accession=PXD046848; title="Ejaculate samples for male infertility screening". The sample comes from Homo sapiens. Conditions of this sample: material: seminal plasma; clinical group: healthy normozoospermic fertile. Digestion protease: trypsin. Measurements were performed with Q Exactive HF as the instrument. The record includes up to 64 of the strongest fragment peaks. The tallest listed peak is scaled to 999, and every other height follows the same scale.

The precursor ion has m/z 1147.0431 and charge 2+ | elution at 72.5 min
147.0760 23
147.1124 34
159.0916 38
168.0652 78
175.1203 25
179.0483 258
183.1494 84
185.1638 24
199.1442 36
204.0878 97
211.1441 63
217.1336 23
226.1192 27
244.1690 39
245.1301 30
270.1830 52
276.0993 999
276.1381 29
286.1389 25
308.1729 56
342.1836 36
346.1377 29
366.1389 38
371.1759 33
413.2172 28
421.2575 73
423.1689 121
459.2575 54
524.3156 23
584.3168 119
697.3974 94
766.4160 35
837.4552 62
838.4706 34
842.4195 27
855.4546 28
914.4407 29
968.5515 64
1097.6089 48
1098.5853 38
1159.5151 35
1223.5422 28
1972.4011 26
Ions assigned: 179.05 (y1) | 183.15 (PL-28 internal) | 211.14 (PL internal) | 245.13 (LM internal) | 276.10 (y2) | 308.17 (b3) | 342.18 (PLM internal) | 371.18 (C[Carbamidomethyl]PL internal) | 421.26 (b4) | 423.17 (y3) | 584.32 (b5) | 697.40 (b6) | 766.42 (b7-18) | 837.46 (b8-18) | 968.55 (b9) | 1097.61 (b10)
Peptide call: AVHLYISALENSC[Carbamidomethyl]PLMAFPC[Carbamidomethyl]
Assignment confidence: 0.90
Other contenders: none
PTMs: carbamidomethylation on C13 and carbamidomethylation on C20 | Chemical formula: C102H157N25O29S3 | Calculated monoisotopic mass: 2292.0741 Da | Error: -1.1 ppm | Share of listed intensity explained: 69% | Backbone bonds with an ion: 9 of 19 | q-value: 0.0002 | From protein: Phospholipase A1 member A (PLA1A, Q53H76) | Position in protein: 263-282 | Taxon: Homo sapiens | Observed mass: 2292.072 Da